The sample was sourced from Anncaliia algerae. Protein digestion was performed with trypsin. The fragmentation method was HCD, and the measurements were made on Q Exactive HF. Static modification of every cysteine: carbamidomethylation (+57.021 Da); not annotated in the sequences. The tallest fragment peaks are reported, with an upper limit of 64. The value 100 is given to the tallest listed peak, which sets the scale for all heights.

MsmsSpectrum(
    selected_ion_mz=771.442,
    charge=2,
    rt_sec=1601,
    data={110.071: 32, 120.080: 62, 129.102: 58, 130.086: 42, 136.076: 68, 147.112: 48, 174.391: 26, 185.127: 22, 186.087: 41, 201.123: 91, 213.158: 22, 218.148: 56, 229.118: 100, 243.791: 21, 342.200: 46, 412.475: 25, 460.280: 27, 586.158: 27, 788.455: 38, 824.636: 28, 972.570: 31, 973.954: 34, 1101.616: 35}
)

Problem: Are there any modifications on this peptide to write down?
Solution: No modifications to list.

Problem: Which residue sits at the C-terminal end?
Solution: The residue is lysine (K).

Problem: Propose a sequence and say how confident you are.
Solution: EVIVEAIKAEEIAK (very strong, 99%)

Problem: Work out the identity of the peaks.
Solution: y1 (147.112), y2 (218.148), y4 (460.280), y7 (788.455), y9 (972.570), y10 (1101.616), b2 (229.118), b3 (342.200), y1-H2O (129.102), y1-NH3 (130.086), a2 (201.123), int(AI) (185.127), int(VI) (213.158)

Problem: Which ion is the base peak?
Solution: The ion b2 gives the peak at m/z 229.118; it corresponds to the first 2 residues (EV), charge 1+.